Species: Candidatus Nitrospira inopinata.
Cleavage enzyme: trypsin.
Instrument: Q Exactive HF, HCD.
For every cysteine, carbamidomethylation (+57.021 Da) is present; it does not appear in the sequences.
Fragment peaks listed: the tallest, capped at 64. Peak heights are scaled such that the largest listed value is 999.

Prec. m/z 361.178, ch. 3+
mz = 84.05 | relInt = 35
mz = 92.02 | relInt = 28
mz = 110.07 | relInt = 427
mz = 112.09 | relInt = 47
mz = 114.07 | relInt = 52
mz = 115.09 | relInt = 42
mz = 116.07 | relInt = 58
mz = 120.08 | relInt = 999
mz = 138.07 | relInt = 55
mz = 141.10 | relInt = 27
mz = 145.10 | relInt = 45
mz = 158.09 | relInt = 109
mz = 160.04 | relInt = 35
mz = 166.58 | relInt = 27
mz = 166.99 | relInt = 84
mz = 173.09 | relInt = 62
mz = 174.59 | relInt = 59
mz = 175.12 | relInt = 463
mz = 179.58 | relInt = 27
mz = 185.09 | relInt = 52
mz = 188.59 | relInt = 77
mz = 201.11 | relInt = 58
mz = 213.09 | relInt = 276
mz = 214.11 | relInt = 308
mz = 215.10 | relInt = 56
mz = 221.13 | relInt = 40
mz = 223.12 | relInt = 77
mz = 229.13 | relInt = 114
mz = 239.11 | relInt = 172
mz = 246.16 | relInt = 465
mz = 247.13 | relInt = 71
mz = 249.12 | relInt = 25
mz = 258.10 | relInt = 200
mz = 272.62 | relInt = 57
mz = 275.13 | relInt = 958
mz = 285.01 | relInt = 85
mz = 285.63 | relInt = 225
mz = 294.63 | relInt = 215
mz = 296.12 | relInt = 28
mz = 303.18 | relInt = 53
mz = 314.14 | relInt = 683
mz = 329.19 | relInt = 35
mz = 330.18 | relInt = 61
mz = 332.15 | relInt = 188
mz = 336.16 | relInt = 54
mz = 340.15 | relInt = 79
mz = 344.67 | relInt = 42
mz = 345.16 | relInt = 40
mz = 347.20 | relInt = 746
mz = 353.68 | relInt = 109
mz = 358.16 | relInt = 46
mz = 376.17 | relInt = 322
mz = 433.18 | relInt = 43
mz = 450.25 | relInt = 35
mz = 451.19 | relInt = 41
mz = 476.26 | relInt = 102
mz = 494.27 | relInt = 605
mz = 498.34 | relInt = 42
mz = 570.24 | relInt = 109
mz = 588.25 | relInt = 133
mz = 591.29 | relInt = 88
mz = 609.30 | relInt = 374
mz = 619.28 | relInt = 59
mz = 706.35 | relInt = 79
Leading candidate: HHTPDFTAR
Confidence: 0.99
Mods: none; Molecular formula: C47H68N16O14; Calculated monoisotopic mass: 1080.5101 Da; Matched intensity: 82%; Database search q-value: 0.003; From protein: Serine protease (NITINOP_1488, A0A0S4KRT8); Protein positions: 149-157
Peak identities:
ion	m/z
y1	175.12
y2	246.16
y3	347.20
y4	494.27
y5	609.30
y6	706.35
y6^2+	353.68
b2	275.13
b2^2+	138.07
b3	376.17
b3^2+	188.59
b5	588.25
b5^2+	294.63
y1-NH3	158.09
y2-NH3	229.13
y3-H2O	329.19
y3-NH3	330.18
y4-H2O	476.26
y5-H2O	591.29
y6-H2O^2+	344.67
b3-H2O	358.16
b3-H2O^2+	179.58
b5-H2O	570.24
b5-H2O^2+	285.63
a2	247.13
int. TA-CO	145.10
int. TA	173.09
int. PD-CO	185.09
int. PD	213.09
int. FT-CO	221.13
int. HT	239.11
int. FT	249.12
int. TPD-H2O	296.12
int. TPD	314.14
int. HTPD	451.19
Imm-H	110.07
Imm-R-NH3	112.09
Imm-F	120.08